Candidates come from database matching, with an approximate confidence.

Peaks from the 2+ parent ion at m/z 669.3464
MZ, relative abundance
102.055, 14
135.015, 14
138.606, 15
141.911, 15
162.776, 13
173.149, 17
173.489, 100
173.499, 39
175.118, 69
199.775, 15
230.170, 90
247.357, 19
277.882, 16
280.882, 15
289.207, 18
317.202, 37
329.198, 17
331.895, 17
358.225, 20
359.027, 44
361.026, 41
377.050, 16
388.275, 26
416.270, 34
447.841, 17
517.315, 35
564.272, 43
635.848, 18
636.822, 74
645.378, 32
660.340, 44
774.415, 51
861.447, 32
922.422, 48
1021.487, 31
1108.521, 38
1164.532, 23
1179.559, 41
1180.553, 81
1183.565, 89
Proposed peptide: [+229.1629]-SVTQESSSQR - 0.99
Mods: a TMT 6/10/11-plex tag on the N-terminus; Elemental formula: C50[13C]4H93N16[15N]O22; Theoretical neutral mass: 1336.6786 Da; Intensity explained: 43%; Cleavages seen: 7 of 9; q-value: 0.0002; Precursor neutral mass: 1336.678 Da
Peak assignments:
- 230.170: whole tag
- 175.118: y1
- 774.415: b5
- 922.422: y8
- 660.340: precursor-H2O^2
- 564.272: y5
- 317.202: b1
- 517.315: b3
- 416.270: b2
- 645.378: b4
- 861.447: b6
- 1021.487: y9
- 388.275: a2
- 289.207: a1
- 102.055: immonium E

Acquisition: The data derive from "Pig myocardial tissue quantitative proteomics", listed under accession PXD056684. The sample originates from Sus scrofa domesticus. Protease for the digest: trypsin. Spectra from Orbitrap Fusion, fragmentation method HCD.